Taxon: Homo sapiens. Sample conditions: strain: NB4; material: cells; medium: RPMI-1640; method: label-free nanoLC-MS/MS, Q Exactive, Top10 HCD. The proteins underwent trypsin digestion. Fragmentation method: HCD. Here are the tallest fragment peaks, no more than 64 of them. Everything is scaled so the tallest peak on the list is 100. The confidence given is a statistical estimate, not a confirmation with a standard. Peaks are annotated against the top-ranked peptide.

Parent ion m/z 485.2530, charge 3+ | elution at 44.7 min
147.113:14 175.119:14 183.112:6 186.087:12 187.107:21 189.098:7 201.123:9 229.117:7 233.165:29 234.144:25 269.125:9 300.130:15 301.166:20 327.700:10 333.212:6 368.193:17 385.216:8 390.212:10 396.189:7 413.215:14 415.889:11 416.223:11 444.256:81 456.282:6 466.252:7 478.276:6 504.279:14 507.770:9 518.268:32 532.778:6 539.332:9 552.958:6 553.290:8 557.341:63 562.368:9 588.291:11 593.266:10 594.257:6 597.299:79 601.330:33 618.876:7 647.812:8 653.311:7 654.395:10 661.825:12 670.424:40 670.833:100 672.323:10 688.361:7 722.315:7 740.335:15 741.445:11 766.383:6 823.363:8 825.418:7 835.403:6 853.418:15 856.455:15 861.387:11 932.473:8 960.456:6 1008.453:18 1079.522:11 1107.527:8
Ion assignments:
147.113: y1 +K
234.144: y2 +S
333.212: y3 +V
504.279: y5 +GN
601.330: y6 +P
301.166: y6(2+)
688.361: y7 +S
532.778: y10(2+) +RYG
597.299: y11(2+) +E
670.833: y12(2+) +F
766.383: b6
853.418: b7 +S
588.291: y11-H2O(2+)
661.825: y12-H2O(2+)
835.403: b7-H2O
233.165: a2
269.125: PGN internal
368.193: PGNV internal
Candidate: LFERYGSPGNVSK
Reliability: secure
Molecular formula: C65H100N18O20; Monoisotopic mass: 1452.7361 Da; Species: Homo sapiens; Precursor neutral mass: 1452.737 Da